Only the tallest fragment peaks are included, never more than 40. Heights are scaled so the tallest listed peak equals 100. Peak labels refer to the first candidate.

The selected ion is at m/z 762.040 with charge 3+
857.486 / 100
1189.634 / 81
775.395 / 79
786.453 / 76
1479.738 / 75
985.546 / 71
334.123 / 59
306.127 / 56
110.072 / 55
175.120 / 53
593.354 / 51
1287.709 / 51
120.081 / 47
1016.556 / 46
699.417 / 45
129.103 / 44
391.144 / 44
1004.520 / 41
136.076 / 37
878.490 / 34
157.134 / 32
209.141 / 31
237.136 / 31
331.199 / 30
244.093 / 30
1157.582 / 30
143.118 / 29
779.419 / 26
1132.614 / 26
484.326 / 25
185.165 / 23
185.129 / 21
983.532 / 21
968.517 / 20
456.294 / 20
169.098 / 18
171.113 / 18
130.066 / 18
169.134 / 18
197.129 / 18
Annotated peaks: 175.12 is y1 +R; 456.29 is y4 +PAL; 593.35 is y5 +H; 779.42 is y7 +AD; 878.49 is y8 +V; 1479.74 is y14; 244.09 is b3 +DAG; 110.07 is imm(H); 120.08 is imm(F)
First choice: DAGFTEIAPGSC(cam)TVVADHPALR
Assignment confidence: 90%
PTMs: carbamidomethylation on C12; Chemical formula: C98H154N28O33S; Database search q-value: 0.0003; From protein: peptidyl-tRNA hydrolase (SRIMR7_08650, A0ABY3YW45); Taxon: Streptomyces rimosus; Measured neutral mass: 2283.098 Da

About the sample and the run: The sample under study is from Streptomyces rimosus subsp. rimosus. The sample: material: cells. Peptides were produced with trypsin as the protease. For these measurements the instrument was Q Exactive HF. The software merged each recognised isotope cluster into one peak at charge 1.